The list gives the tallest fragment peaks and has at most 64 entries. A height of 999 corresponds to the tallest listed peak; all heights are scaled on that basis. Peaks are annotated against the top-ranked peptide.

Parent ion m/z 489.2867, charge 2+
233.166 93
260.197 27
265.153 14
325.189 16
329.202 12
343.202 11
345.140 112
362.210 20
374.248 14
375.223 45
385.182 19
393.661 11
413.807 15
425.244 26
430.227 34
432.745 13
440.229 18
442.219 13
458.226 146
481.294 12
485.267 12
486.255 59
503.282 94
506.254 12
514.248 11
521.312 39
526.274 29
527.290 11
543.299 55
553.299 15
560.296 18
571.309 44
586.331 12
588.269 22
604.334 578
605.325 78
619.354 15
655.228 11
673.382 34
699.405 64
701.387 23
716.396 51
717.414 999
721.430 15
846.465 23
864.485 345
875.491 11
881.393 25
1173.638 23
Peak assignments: {"a2": 233.166, "y2": 260.197, "int. TQD": 345.140, "int. FIT": 362.210, "b3": 374.248, "y3": 375.223, "y7^2": 432.745, "int. ITQD": 458.226, "y4-18": 485.267, "y4-17": 486.255, "y4": 503.282, "b5-17": 586.331, "y5": 604.334, "y6-18": 699.405, "y6": 717.414, "y7-18": 846.465, "y7": 864.485}
Putative IDs:
1) LFITQDIK (near certain)
Mods: none
Elemental formula: C46H76N10O13
Mass error: -0.5 ppm
Bond coverage: 6 of 7
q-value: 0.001
From protein: Murein L,D-transpeptidase YcbB/YkuD (SAMN05444388_102545, A0A1M5JI62)
Residues: 238-245
Organism: Flavobacterium johnsoniae
Stretches of unproven order: I7-K8

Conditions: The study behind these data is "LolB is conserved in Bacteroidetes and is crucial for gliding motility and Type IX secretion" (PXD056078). The specimen is from Flavobacterium johnsoniae. Enzyme used for proteolysis: trypsin. Spectrometer: timsTOF Pro.